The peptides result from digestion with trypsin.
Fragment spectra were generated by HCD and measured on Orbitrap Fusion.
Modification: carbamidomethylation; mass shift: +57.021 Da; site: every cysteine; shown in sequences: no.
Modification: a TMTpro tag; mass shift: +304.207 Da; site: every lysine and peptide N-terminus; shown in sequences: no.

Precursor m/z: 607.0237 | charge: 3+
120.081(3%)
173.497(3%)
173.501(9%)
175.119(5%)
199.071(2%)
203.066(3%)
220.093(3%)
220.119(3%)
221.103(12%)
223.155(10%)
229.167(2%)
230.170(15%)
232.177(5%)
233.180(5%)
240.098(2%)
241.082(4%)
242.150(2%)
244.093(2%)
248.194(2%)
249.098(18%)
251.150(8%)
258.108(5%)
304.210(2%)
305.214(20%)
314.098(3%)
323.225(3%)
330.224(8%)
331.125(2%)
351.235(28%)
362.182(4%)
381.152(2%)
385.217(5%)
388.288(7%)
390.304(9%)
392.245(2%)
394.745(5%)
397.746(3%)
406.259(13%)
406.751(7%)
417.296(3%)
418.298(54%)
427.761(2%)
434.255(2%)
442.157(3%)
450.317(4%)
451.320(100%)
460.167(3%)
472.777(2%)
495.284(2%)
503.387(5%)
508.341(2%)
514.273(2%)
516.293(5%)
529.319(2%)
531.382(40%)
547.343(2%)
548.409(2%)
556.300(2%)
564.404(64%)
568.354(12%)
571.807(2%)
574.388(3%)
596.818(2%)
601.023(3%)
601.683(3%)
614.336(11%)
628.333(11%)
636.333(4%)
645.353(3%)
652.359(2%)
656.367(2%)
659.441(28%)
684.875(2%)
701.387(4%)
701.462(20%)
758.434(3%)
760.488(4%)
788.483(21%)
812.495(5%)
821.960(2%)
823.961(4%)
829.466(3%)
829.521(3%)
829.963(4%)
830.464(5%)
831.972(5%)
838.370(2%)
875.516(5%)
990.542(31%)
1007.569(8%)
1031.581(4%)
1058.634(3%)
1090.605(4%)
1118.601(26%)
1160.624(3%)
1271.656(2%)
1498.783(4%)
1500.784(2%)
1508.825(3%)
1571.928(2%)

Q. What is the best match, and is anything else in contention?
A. LIQESDQHLK (prob. 0.99)

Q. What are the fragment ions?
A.
m/z 203.066: int. SD
m/z 223.155: int. HL-CO
m/z 240.098: int. QE-H2O
m/z 242.150: int. IQ
m/z 244.093: int. DQ
m/z 251.150: int. HL
m/z 258.108: int. QE
m/z 305.214: intact tag
m/z 331.125: int. SDQ
m/z 351.235: y3²⁺
m/z 381.152: int. DQH
m/z 390.304: a1
m/z 406.751: y4-NH3²⁺
m/z 418.298: b1
m/z 451.320: y1
m/z 460.167: int. QESD
m/z 472.777: y5²⁺
m/z 503.387: a2
m/z 516.293: y6²⁺
m/z 531.382: b2
m/z 564.404: y2
m/z 571.807: y7-H2O²⁺
m/z 601.023: parent-H2O³⁺
m/z 628.333: b8²⁺
m/z 636.333: y8-NH3²⁺
m/z 659.441: b3
m/z 684.875: b9²⁺
m/z 701.387: y9²⁺
m/z 701.462: y3
m/z 760.488: a4
m/z 788.483: b4
m/z 812.495: y4-NH3
m/z 829.521: y4
m/z 875.516: b5
m/z 990.542: b6
m/z 1031.581: y6
m/z 1090.605: a7
m/z 1118.601: b7
m/z 1160.624: y7
m/z 1271.656: y8-NH3

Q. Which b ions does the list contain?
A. b1, b2, b3, b4, b5, b6, b7, b8 and b9.

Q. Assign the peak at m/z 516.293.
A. That's y6²⁺ at m/z 516.293, in other words the last 6 residues (SDQHLK), charge 2+.